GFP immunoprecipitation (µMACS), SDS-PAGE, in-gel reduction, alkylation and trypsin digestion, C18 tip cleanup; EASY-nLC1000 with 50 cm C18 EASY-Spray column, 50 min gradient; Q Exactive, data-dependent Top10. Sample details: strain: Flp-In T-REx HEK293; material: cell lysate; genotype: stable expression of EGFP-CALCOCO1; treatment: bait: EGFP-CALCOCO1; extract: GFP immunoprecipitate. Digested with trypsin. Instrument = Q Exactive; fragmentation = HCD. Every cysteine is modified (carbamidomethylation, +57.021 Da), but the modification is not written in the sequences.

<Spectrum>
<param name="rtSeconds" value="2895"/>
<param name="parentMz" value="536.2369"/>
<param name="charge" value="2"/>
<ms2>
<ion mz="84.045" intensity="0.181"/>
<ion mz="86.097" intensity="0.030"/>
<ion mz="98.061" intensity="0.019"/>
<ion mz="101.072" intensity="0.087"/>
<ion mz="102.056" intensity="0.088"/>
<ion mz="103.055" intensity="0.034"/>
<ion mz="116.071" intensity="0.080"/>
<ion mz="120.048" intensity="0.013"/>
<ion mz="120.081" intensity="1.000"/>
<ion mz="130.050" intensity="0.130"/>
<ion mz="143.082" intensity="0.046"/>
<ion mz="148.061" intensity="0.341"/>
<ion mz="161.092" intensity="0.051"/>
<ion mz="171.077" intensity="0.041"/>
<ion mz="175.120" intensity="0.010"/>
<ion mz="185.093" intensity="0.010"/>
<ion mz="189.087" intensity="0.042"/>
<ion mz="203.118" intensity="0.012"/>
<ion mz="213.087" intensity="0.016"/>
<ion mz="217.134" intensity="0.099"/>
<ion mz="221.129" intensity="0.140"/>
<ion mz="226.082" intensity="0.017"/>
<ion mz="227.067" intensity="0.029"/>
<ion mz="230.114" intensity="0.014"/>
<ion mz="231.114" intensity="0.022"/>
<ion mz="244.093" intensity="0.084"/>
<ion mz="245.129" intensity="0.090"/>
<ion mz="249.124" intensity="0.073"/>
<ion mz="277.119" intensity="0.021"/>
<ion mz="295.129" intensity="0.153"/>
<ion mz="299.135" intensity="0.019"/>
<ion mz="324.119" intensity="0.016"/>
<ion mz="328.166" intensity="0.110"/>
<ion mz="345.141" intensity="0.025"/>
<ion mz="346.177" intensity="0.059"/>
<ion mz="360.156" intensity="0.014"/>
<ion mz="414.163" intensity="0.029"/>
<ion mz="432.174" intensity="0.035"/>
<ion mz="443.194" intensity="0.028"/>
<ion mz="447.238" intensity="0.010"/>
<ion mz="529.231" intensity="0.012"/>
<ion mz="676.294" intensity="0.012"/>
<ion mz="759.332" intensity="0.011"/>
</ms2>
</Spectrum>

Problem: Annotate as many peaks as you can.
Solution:
148.061 y1
295.129 y2
189.087 b2
432.174 b4
529.231 b5
676.294 b6
130.050 y1-H2O
277.119 y2-H2O
171.077 b2-H2O
299.135 b3-H2O
414.163 b4-H2O
759.332 b7-H2O
161.092 a2
185.093 internal DP-CO
213.087 internal DP
217.134 internal PF-CO
221.129 internal FT-CO
230.114 internal TQ
231.114 internal FT-H2O
244.093 internal QD
245.129 internal PF
249.124 internal FT
328.166 internal PFT-H2O
345.141 internal TQD
346.177 internal PFT
360.156 internal DPF
84.045 immonium E-H2O
101.072 immonium Q
102.056 immonium E
120.081 immonium F

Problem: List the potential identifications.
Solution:
* STQDPFTFE (0.99)